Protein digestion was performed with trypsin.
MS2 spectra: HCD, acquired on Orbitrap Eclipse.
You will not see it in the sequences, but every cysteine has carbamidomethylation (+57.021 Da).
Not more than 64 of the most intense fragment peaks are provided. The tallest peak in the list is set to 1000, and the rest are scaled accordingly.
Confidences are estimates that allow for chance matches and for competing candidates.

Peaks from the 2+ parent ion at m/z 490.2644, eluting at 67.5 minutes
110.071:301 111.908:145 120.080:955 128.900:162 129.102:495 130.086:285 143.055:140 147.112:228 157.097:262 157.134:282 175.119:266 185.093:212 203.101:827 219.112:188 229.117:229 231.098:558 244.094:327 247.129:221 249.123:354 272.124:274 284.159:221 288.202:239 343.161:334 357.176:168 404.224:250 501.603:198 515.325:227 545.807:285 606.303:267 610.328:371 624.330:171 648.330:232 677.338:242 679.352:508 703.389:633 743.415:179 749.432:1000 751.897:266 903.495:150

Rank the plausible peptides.
* TESFINLR - 0.95

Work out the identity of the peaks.
120.080 is F immonium | 175.119 is y_1 | 203.101 is a_2 | 231.098 is b_2 | 288.202 is y_2 | 515.325 is y_4 | 749.432 is y_6

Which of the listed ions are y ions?
y1, y2, y4 and y6.

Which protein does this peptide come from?
Calpain-1 catalytic subunit (I79_024883, G3ILW1), residues 473 to 480 (shared; other genes: 1).

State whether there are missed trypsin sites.
No, none.